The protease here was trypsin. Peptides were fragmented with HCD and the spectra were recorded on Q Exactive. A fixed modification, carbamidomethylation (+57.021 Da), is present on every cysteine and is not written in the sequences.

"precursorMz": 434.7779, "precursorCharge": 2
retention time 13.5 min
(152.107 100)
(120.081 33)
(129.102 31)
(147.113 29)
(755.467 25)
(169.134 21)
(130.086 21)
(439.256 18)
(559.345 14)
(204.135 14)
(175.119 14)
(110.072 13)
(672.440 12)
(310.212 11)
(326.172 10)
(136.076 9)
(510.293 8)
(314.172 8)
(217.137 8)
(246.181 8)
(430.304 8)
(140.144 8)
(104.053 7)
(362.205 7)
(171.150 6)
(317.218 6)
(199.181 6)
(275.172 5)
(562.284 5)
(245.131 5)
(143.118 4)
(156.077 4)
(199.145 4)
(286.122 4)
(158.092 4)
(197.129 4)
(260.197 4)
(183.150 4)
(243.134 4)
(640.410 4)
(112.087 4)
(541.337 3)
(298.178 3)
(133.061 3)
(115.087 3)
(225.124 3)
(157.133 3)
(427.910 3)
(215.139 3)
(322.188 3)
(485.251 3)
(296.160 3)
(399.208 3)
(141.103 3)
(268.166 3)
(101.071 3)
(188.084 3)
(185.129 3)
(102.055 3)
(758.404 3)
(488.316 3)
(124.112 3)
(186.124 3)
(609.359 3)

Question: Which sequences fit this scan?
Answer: IK[+68.0262]ELAVK, 0.99

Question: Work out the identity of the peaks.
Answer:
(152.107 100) unknown
(120.081 33) unknown
(129.102 31) y1-H2O+
(147.113 29) y1+
(755.467 25) y6+
(169.134 21) unknown
(130.086 21) y1-NH3+
(439.256 18) b3+
(559.345 14) y5+
(204.135 14) unknown
(175.119 14) unknown
(110.072 13) unknown
(672.440 12) unknown
(310.212 11) b2+
(326.172 10) unknown
(136.076 9) unknown
(510.293 8) internal K[+68.0262]ELA
(314.172 8) internal ELA
(217.137 8) unknown
(246.181 8) y2+
(430.304 8) y4+
(140.144 8) unknown
(104.053 7) unknown
(362.205 7) unknown
(171.150 6) unknown
(317.218 6) y3+
(199.181 6) unknown
(275.172 5) unknown
(562.284 5) unknown
(245.131 5) unknown
(143.118 4) unknown
(156.077 4) unknown
(199.145 4) unknown
(286.122 4) unknown
(158.092 4) unknown
(197.129 4) unknown
(260.197 4) unknown
(183.150 4) unknown
(243.134 4) unknown
(640.410 4) unknown
(112.087 4) unknown
(541.337 3) y5-H2O+
(298.178 3) unknown
(133.061 3) unknown
(115.087 3) unknown
(225.124 3) unknown
(157.133 3) unknown
(427.910 3) unknown
(215.139 3) unknown
(322.188 3) unknown
(485.251 3) unknown
(296.160 3) internal ELA-H2O
(399.208 3) unknown
(141.103 3) unknown
(268.166 3) unknown
(101.071 3) unknown
(188.084 3) unknown
(185.129 3) unknown
(102.055 3) Imm-E
(758.404 3) unknown
(488.316 3) unknown
(124.112 3) unknown
(186.124 3) unknown
(609.359 3) unknown

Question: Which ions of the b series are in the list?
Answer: b2 and b3.

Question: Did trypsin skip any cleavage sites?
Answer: It has none.

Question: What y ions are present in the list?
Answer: y1, y2, y3, y4, y5 and y6.